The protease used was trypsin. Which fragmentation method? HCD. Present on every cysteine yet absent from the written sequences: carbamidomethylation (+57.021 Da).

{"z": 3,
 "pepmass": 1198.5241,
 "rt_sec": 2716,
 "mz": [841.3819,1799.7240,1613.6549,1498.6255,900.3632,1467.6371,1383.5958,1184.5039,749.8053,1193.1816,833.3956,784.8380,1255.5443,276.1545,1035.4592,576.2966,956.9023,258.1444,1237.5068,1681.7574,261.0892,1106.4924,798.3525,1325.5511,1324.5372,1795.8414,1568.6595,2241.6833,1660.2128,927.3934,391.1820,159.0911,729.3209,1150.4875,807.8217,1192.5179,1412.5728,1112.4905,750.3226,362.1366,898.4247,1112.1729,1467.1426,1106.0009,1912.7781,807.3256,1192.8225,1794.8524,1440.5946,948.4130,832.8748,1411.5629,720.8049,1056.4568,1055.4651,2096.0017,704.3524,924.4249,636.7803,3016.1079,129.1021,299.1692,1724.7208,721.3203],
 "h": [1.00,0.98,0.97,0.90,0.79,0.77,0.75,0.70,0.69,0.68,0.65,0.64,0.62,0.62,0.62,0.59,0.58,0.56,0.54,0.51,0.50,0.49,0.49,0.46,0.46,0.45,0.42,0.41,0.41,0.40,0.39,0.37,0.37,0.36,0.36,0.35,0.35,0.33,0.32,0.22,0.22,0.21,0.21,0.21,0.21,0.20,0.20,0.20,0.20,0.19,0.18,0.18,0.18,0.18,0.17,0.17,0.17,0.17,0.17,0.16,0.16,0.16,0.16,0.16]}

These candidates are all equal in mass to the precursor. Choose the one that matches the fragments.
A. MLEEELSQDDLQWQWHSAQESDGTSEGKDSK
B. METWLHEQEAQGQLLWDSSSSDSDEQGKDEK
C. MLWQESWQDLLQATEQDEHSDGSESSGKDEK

B, METWLHEQEAQGQLLWDSSSSDSDEQGKDEK. Matches among the b and y ions: 0 for A, 36 for B and 3 for C.

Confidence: 0.99
Fragment annotation:
mz,ion
129.1021,y1-18
159.0911,imm. W
258.1444,y2-18
261.0892,b2
276.1545,y2
299.1692,GQL internal
362.1366,b3
391.1820,y3
576.2966,y5
704.3524,y6
720.8049,b12^2
749.8053,y14^2
784.8380,b13^2
798.3525,b6
807.3256,y15^2
807.8217,y15^2 isotope
832.8748,b14-17^2
833.3956,y7
841.3819,b14^2
900.3632,y16^2
927.3934,b7
948.4130,y8
956.9023,y17^2
1035.4592,y9
1055.4651,b8
1106.0009,y20^2
1150.4875,y10
1184.5039,b9
1192.5179,precursor-18^3
1237.5068,y11
1255.5443,b10
1324.5372,y12
1325.5511,y24-17^2
1383.5958,b11
1411.5629,y13
1440.5946,b12
1467.1426,y26^2
1498.6255,y14
1568.6595,b13
1613.6549,y15
1681.7574,b14
1794.8524,b15
1799.7240,y16
1912.7781,y17